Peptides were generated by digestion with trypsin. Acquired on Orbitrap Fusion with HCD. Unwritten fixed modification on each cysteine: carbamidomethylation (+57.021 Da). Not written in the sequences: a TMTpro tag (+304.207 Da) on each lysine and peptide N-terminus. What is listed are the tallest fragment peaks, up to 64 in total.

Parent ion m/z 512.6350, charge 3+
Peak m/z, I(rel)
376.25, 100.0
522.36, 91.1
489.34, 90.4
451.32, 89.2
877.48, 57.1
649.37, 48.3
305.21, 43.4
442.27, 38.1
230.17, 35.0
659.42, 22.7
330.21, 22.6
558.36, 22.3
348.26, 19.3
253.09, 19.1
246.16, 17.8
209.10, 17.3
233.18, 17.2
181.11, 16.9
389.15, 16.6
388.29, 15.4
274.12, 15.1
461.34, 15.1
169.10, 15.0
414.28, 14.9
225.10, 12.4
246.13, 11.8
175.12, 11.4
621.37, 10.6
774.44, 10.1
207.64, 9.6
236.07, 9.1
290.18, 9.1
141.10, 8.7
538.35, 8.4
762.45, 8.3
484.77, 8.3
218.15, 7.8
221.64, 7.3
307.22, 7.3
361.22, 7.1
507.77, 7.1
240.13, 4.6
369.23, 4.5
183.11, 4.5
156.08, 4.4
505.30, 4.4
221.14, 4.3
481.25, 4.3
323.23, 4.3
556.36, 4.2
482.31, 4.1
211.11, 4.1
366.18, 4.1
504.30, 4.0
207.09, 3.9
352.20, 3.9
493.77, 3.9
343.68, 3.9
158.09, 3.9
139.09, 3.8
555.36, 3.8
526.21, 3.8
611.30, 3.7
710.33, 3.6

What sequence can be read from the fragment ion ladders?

With a charge of 3+, the precursor at m/z 512.6350 amounts to 1534.883 Da as a neutral molecule.

With water plus a proton (19.018) as the starting point, the y ladder from the C-terminus reads:
y1 451.32: +432.30 = K(+304.21)
y2 522.36: +71.04 = A
y3 659.42: +137.06 = H
y4 774.44: +115.02 = D
MH+ - last y ion: 761.45 = a stretch that the mass alone does not identify

In the b series, reading runs from the N-terminus and begins at a proton (1.007):
b1 376.25: +375.24 = A with the terminal +304.21
b2 489.34: +113.09 = L/I
b3 649.37: +160.03 = C(+57.02)
b4 762.45: +113.08 = L/I
b5 877.48: +115.03 = D
(MH+ - H2O) less the final b ion: 640.40 = a stretch that the mass alone does not identify

Record: peptide AICLDHAK, matched; mass 1534.879 Da, calculated. These steps cannot tell L from I.

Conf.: 99%
Peak assignments:
| m/z | ion |
|---|---|
| 376.25 | b1 |
| 522.36 | y2 |
| 489.34 | b2 |
| 451.32 | y1 |
| 877.48 | b5 |
| 649.37 | b3 |
| 305.21 | whole tag |
| 659.42 | y3 |
| 330.21 | y3++ |
| 348.26 | a1 |
| 253.09 | int. DH |
| 209.10 | int. HA |
| 181.11 | int. HA-CO |
| 389.15 | int. CLD |
| 274.12 | int. IC |
| 461.34 | a2 |
| 225.10 | int. DH-CO |
| 246.13 | int. IC-CO |
| 621.37 | a3 |
| 774.44 | y4 |
| 762.45 | b4 |
| 507.77 | b6++ |
| 366.18 | int. LDH |
| 526.21 | int. CLDH |